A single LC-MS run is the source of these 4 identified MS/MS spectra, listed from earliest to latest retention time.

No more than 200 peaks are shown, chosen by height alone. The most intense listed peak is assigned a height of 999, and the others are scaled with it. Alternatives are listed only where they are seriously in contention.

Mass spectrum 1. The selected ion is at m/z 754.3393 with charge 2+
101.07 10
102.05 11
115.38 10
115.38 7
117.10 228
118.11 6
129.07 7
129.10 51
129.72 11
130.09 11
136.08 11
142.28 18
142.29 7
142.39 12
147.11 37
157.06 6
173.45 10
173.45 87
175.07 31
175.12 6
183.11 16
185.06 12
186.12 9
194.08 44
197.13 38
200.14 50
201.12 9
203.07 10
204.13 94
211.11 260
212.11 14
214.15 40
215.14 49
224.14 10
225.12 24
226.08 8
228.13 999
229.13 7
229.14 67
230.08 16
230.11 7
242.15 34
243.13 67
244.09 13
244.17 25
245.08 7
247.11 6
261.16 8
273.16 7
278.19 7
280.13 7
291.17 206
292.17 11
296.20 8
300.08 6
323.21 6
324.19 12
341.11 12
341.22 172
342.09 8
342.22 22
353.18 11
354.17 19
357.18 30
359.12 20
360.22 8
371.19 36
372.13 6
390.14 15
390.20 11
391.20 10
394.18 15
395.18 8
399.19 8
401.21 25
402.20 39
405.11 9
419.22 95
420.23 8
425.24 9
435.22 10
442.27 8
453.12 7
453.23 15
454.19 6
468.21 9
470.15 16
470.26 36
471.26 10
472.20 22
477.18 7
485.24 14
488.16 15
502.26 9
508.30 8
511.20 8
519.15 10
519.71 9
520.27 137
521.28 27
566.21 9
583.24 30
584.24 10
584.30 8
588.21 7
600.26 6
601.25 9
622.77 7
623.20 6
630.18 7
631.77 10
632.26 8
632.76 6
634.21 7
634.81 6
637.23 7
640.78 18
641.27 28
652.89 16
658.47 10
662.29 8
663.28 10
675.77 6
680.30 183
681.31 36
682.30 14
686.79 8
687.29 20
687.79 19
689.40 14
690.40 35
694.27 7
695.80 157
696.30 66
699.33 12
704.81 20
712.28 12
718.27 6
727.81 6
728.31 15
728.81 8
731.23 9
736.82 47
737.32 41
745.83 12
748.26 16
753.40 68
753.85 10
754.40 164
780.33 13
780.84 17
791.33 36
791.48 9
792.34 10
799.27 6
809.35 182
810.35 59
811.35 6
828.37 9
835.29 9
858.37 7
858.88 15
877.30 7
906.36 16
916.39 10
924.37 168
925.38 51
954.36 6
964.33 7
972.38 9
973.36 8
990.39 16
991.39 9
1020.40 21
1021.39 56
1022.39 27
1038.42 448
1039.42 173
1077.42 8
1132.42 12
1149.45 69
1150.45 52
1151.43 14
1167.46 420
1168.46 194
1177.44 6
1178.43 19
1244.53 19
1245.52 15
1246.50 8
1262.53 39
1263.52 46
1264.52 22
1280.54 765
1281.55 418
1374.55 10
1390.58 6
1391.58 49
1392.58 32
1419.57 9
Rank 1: VQLENDEC(cam)TQSGK
ID confidence: 0.99
PTMs: carbamidomethylation on C8
Share of listed intensity explained: 80%
Taxon: Sulfurospirillum multivorans
Fragment assignments: {"228.13": "b(2)", "1280.54": "y(11)", "1038.42": "y(9)", "1167.46": "y(10)", "1281.55": "y(11) isotope", "211.11": "b(2)-NH3", "291.17": "y(3)", "1168.46": "y(10) isotope", "680.30": "y(6)", "809.35": "y(7)", "1039.42": "y(9) isotope", "341.22": "b(3)", "924.37": "y(8)", "695.80": "y(12)-H2O^2+", "520.27": "y(5)", "419.22": "y(4)", "204.13": "y(2)", "1149.45": "y(10)-H2O", "243.13": "int(LE)", "229.14": "b(2) isotope", "696.30": "y(12)-H2O^2+ isotope", "810.35": "y(7) isotope", "1021.39": "y(9)-NH3", "1150.45": "y(10)-H2O isotope", "925.38": "y(8) isotope", "129.10": "y(1)-H2O", "200.14": "a(2)", "1391.58": "y(12)-NH3", "215.14": "int(LE-CO)", "1263.52": "y(11)-NH3", "214.15": "int(QL-CO)", "1262.53": "y(11)-H2O", "402.20": "y(4)-NH3", "147.11": "y(1)", "681.31": "y(6) isotope", "470.26": "b(4)", "791.33": "y(7)-H2O", "371.19": "int(QLE)", "242.15": "int(QL)", "1392.58": "y(12)-NH3 isotope", "357.18": "int(LEN)", "521.28": "y(5) isotope", "1022.39": "y(9)-NH3 isotope", "401.21": "y(4)-H2O", "225.12": "int(LE-H2O)", "472.20": "int(LEND)", "1264.52": "y(11)-NH3 isotope", "342.22": "b(3) isotope", "1020.40": "y(9)-H2O", "704.81": "y(12)^2+", "359.12": "int(END)", "640.78": "y(11)^2+", "906.36": "y(8)-H2O", "230.08": "int(ND)", "488.16": "int(ENDE)", "390.14": "int(C(cam)TQ)", "453.23": "b(4)-NH3", "682.30": "y(6) 2nd isotope", "485.24": "int(QLEN)", "212.11": "b(2)-NH3 isotope", "244.09": "int(EN)", "324.19": "b(3)-NH3", "341.11": "int(END-H2O)", "699.33": "b(6)", "745.83": "precursor-NH3^2+", "130.09": "y(1)-NH3", "292.17": "y(3) isotope", "102.05": "imm(E)", "353.18": "int(QLE-H2O)", "471.26": "b(4) isotope", "663.28": "y(6)-NH3", "101.07": "imm(Q)", "631.77": "y(11)-H2O^2+", "519.15": "int(NDEC(cam))", "792.34": "y(7)-H2O isotope", "186.12": "y(2)-H2O", "502.26": "y(5)-H2O", "828.37": "b(7)", "519.71": "y(9)^2+", "405.11": "int(DEC(cam))", "632.26": "y(11)-H2O^2+ isotope", "442.27": "a(4)", "662.29": "y(6)-H2O", "420.23": "y(4) isotope", "226.08": "int(EN-H2O)", "511.20": "y(9)-NH3^2+", "584.30": "b(5)", "230.11": "int(TQ)", "245.08": "int(DE)", "273.16": "y(3)-H2O", "477.18": "int(C(cam)TQS)", "323.21": "b(3)-H2O", "372.13": "int(C(cam)TQ-H2O)", "811.35": "y(7) 2nd isotope", "632.76": "y(11)-H2O^2+ 2nd isotope", "1390.58": "y(12)-H2O"}

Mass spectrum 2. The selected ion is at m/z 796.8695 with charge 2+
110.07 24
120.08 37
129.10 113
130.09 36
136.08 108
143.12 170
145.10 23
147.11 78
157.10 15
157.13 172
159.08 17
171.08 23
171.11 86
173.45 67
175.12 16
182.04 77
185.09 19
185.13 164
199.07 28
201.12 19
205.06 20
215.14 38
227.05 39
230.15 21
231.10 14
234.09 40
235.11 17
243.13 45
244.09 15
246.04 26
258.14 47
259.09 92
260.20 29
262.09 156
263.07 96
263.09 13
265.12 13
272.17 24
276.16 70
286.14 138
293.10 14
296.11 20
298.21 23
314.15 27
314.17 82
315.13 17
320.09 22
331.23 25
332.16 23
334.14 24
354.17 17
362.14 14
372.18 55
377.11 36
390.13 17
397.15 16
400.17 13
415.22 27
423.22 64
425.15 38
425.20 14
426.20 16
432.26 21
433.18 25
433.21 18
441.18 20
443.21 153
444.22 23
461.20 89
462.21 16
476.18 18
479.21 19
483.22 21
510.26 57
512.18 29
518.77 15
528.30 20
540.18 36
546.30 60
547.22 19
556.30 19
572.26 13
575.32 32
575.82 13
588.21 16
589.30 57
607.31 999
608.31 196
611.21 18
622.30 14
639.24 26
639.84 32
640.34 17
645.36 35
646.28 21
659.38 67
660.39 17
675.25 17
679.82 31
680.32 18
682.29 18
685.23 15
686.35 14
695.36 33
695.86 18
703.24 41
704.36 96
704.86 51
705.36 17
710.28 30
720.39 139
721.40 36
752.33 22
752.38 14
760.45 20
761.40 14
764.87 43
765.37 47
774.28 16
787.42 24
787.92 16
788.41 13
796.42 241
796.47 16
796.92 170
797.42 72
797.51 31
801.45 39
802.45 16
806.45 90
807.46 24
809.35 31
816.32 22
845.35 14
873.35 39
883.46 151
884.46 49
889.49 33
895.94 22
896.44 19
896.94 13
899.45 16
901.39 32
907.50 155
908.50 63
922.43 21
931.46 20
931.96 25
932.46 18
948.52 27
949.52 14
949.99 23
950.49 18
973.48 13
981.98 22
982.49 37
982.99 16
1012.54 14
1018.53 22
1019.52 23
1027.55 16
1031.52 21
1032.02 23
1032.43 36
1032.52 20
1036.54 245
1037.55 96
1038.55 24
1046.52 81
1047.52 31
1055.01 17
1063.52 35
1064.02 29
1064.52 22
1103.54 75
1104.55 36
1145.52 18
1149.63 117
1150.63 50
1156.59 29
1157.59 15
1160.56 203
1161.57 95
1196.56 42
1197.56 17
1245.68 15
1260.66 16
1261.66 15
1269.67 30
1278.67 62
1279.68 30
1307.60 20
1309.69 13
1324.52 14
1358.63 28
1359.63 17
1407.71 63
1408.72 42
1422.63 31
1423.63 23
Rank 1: AVDM(ox)GGYYIPSFEK
ID confidence: 0.99
PTMs: oxidation on M4
Share of listed intensity explained: 43%
Taxon: Sulfurospirillum multivorans
Fragment assignments: {"607.31": "y(5)", "1160.56": "y(10)", "608.31": "y(5) isotope", "143.12": "a(2)", "883.46": "y(7)", "720.39": "y(6)", "286.14": "b(3)", "129.10": "y(1)-H2O", "136.08": "imm(Y)", "263.07": "int(DM(ox))", "1161.57": "y(10) isotope", "461.20": "int(PSFE)", "171.11": "b(2)", "1046.52": "y(8)", "147.11": "y(1)", "1103.54": "y(9)", "276.16": "y(2)", "423.22": "y(3)", "589.30": "y(5)-H2O", "510.26": "y(4)", "884.46": "y(7) isotope", "765.37": "precursor-CH4SO^2+ isotope", "258.14": "a(3)", "764.87": "precursor-CH4SO^2+", "873.35": "b(8)", "120.08": "imm(F)", "377.11": "int(DM(ox)GG)", "130.09": "y(1)-NH3", "1104.55": "y(9) isotope", "721.40": "y(6) isotope", "1047.52": "y(8) isotope", "809.35": "b(8)-CH4SO", "1422.63": "y(12)", "710.28": "b(7)", "1358.63": "y(12)-CH4SO", "314.15": "int(PSF-H2O)", "433.18": "b(4)", "1423.63": "y(12) isotope", "332.16": "int(PSF)", "320.09": "int(DM(ox)G)", "646.28": "b(7)-CH4SO", "922.43": "b(9)-CH4SO", "483.22": "b(6)-CH4SO", "1307.60": "y(11)", "205.06": "int(M(ox)G)", "441.18": "int(GGYY)", "547.22": "b(6)", "185.09": "int(PS)", "682.29": "a(7)", "1359.63": "y(12)-CH4SO isotope", "235.11": "int(SF)", "462.21": "int(PSFE) isotope", "426.20": "b(5)-CH4SO", "157.10": "int(PS-CO)", "362.14": "int(VDM(ox))", "845.35": "a(8)"}
Likely co-fragmented peptide: TC(cam)YTADATGHTM(ox)LFGVANEALK/3 at m/z 796.37, with y(2) 260.20, b(2) 262.09, y(3) 331.23, b(3) 425.15, y(6) 645.36, y(8) 801.45, y(9) 948.52, y(12) 1309.69

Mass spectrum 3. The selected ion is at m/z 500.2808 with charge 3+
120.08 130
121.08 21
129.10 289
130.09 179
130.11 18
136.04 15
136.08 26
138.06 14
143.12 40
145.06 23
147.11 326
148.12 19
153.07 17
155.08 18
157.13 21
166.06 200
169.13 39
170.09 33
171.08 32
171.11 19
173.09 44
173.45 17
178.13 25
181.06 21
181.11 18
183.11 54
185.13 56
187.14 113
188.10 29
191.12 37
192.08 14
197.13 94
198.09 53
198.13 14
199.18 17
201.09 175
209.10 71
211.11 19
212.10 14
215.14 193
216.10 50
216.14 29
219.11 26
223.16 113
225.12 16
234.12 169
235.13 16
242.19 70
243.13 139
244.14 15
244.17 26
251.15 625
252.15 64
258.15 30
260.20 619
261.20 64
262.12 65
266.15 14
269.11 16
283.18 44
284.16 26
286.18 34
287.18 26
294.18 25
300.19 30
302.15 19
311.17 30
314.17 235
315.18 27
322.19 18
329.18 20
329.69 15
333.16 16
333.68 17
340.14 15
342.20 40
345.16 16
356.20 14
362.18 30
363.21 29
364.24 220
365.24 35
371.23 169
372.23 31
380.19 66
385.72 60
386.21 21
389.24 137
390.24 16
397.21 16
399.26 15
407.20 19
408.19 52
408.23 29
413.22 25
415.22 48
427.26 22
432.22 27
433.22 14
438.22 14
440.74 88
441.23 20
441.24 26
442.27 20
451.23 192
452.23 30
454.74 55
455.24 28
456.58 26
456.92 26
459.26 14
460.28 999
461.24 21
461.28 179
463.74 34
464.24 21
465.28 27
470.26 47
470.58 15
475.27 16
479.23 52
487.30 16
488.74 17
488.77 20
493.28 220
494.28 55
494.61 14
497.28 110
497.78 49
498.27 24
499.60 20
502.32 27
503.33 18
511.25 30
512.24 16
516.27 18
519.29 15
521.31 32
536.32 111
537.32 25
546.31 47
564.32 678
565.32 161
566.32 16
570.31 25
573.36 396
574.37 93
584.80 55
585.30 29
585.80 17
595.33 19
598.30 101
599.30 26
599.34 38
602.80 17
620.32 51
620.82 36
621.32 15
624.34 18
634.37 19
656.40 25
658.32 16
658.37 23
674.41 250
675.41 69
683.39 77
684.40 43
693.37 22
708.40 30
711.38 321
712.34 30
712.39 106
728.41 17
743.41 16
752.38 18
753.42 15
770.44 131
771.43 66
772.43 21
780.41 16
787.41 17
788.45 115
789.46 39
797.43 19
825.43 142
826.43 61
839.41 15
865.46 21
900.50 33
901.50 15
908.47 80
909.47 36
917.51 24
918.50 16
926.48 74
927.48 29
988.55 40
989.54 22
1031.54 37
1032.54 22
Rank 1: IHLEAFNTIAELK
ID confidence: 0.99
PTMs: none
Share of listed intensity explained: 79%
Taxon: Sulfurospirillum multivorans
Fragment assignments: {"460.28": "y(4)", "564.32": "b(5)", "251.15": "b(2)", "260.20": "y(2)", "573.36": "y(5)", "147.11": "y(1)", "711.38": "b(6)", "129.10": "y(1)-H2O", "674.41": "y(6)", "314.17": "int(LEA)", "364.24": "b(3)", "493.28": "b(4)", "215.14": "int(TI)", "451.23": "int(HLEA)", "130.09": "y(1)-NH3", "461.28": "y(4) isotope", "201.09": "int(EA)", "371.23": "y(3)-H2O", "234.12": "int(FN-CO)", "565.32": "b(5) isotope", "825.43": "b(7)", "243.13": "int(LE)", "389.24": "y(3)", "770.44": "y(7)-H2O", "120.08": "imm(F)", "788.45": "y(7)", "223.16": "a(2)", "187.14": "int(TI-CO)", "536.32": "a(5)", "712.39": "b(6) isotope", "197.13": "int(TI-H2O)", "574.37": "y(5) isotope", "908.47": "b(8)-H2O", "683.39": "a(6)", "926.48": "b(8)", "242.19": "y(2)-H2O", "675.41": "y(6) isotope", "380.19": "int(HLE)", "771.43": "y(7)-NH3", "262.12": "int(FN)", "252.15": "b(2) isotope", "261.20": "y(2) isotope", "826.43": "b(7) isotope", "385.72": "y(7)-H2O^2+", "185.13": "int(IA)", "454.74": "b(8)-H2O^2+", "494.28": "b(4) isotope", "198.09": "int(NT-H2O)", "620.32": "b(11)^2+", "216.10": "int(NT)", "415.22": "int(TIAE)", "546.31": "b(5)-H2O", "173.09": "int(EA-CO)", "684.40": "a(6) isotope", "988.55": "y(9)-H2O", "789.46": "y(7) isotope", "191.12": "int(AF-CO)", "909.47": "b(8)-H2O isotope", "620.82": "b(11)^2+ isotope", "365.24": "b(3) isotope", "286.18": "int(TIA)", "463.74": "b(8)^2+", "372.23": "y(3)-H2O isotope", "452.23": "int(HLEA) isotope", "311.17": "int(NTI-H2O)", "362.18": "int(HLE-H2O)", "216.14": "int(TI) isotope", "188.10": "int(NT-CO)", "927.48": "b(8) isotope", "455.24": "b(8)-H2O^2+ isotope", "465.28": "a(4)", "315.18": "int(LEA) isotope", "287.18": "y(5)^2+", "219.11": "int(AF)", "413.22": "b(7)^2+", "537.32": "a(5) isotope", "656.40": "y(6)-H2O", "917.51": "y(8)-H2O", "693.37": "y(12)^2+", "427.26": "int(IAEL)", "157.13": "int(IA-CO)", "121.08": "imm(F) isotope", "386.21": "y(7)-NH3^2+", "461.24": "int(LEAF)", "464.24": "b(8)^2+ isotope", "772.43": "y(7)-NH3 isotope", "329.18": "int(NTI)", "442.27": "y(4)-H2O", "148.12": "y(1) isotope", "797.43": "a(7)", "130.11": "y(1)-H2O isotope", "918.50": "y(8)-NH3", "390.24": "y(3) isotope", "235.13": "int(FN-CO) isotope", "333.16": "int(AFN)", "225.12": "int(LE-H2O)", "566.32": "b(5) 2nd isotope", "475.27": "b(4)-H2O", "621.32": "b(11)^2+ 2nd isotope", "244.14": "int(LE) isotope", "459.26": "y(8)-H2O^2+", "198.13": "int(TI-H2O) isotope", "356.20": "b(6)^2+"}

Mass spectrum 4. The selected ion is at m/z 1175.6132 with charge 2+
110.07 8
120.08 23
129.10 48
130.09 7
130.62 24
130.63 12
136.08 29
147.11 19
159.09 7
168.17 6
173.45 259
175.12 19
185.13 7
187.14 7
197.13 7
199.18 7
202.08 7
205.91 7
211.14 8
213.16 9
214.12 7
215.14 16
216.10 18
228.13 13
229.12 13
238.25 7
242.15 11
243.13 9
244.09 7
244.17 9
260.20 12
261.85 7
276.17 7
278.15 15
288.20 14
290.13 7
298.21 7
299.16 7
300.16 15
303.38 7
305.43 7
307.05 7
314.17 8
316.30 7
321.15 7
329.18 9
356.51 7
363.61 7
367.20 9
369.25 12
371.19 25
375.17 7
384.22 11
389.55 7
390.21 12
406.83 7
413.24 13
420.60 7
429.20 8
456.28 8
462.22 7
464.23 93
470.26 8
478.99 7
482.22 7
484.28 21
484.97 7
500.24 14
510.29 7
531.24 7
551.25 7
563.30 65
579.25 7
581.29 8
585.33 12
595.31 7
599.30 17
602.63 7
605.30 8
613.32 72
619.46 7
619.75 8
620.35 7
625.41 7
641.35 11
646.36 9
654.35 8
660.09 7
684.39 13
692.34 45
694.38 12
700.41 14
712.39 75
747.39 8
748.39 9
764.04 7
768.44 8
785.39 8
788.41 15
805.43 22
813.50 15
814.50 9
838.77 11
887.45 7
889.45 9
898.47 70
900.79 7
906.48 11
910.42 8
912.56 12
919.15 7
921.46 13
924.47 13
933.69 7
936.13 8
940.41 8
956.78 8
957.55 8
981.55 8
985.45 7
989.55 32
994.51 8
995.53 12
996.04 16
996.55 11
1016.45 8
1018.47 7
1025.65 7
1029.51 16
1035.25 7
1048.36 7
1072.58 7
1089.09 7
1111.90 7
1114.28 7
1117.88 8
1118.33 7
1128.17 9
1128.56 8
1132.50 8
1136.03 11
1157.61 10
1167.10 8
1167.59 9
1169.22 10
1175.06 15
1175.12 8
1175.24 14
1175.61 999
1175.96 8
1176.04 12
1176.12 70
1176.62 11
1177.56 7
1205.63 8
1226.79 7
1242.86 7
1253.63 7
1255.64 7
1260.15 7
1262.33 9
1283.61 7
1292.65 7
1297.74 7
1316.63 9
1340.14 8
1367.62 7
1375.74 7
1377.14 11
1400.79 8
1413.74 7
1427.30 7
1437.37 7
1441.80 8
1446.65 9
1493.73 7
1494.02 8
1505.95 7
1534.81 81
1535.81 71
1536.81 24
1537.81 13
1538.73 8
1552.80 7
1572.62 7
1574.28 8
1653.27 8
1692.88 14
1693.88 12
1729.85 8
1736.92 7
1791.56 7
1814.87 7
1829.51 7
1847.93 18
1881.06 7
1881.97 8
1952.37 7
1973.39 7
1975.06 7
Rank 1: FKNIPIVFNSSISDHFSEIR
ID confidence: 0.90
PTMs: none
Share of listed intensity explained: 33%
Taxon: Sulfurospirillum multivorans
Fragment assignments: {"1175.61": "precursor^2+", "1176.12": "precursor^2+ isotope", "120.08": "imm(F)", "175.12": "y(1)", "1847.93": "y(16)", "1029.51": "y(18)-NH3^2+", "788.41": "y(6)", "288.20": "y(2)", "924.47": "y(16)^2+", "390.21": "b(3)", "1176.62": "precursor^2+ 2nd isotope", "110.07": "imm(H)", "1167.10": "precursor-NH3^2+", "1538.73": "y(13)", "276.17": "b(2)"}

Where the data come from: Species listed for the study: Sulfurospirillum multivorans and Sulfurospirillum cavolei NBRC 109482. Cells lysed by bead mill; crude extract run briefly into SDS gel, band excised, reduced, alkylated, trypsin digested, ZipTip desalted; nano-LC C18 90 min gradient, Orbitrap Fusion DDA with HCD. Conditions of this sample: material: cells; extract: crude extract, short SDS gel cleanup. Protease used: trypsin. The measurements used Orbitrap Fusion as the mass spectrometer and HCD for fragmentation.